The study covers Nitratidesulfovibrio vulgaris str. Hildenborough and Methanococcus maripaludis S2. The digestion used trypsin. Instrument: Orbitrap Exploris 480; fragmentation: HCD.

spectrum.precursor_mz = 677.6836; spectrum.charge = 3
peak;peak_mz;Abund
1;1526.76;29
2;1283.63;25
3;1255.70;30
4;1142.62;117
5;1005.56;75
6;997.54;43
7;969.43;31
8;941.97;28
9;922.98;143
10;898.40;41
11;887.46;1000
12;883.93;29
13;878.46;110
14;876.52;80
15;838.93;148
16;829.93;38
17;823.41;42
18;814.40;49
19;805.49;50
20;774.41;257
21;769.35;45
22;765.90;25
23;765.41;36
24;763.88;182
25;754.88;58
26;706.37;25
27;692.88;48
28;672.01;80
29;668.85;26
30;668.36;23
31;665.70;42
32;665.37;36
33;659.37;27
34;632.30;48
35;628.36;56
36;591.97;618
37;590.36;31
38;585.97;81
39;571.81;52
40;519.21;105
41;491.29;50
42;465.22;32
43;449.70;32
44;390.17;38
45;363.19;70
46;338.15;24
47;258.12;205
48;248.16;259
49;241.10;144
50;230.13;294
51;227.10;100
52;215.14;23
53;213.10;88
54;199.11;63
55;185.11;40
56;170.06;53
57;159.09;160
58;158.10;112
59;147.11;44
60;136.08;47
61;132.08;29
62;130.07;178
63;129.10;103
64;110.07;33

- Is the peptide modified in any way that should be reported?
  No modification to report.

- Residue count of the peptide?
  17 residues.

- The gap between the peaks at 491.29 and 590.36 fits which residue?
  Delta = 99.07; match: valine (V) (residue mass 99.07).

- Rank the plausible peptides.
  1. WAPEYEIHEASKVKDTK (confidence 99%)

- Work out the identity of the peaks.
  110.07 Imm-H
129.10 y1-H2O
136.08 Imm-Y
147.11 y1
159.09 Imm-W
199.11 PE-CO internal
227.10 PE internal
230.13 a2
248.16 y2
258.12 b2
363.19 y3
390.17 PEY internal
491.29 y4
519.21 PEYE internal
571.81 y10^2+
590.36 y5
591.97 y15^3+
628.36 y11^2+
632.30 PEYEI internal
672.01 prec-NH3^3+
692.88 y12^2+
765.41 y13-H2O^2+
765.90 y13-NH3^2+
769.35 PEYEIH internal
774.41 y13^2+
829.93 y14-H2O^2+
838.93 y14^2+
876.52 y8
878.46 y15-H2O^2+
883.93 b15-NH3^2+
887.46 y15^2+
922.98 y16^2+
1005.56 y9
1142.62 y10
1255.70 y11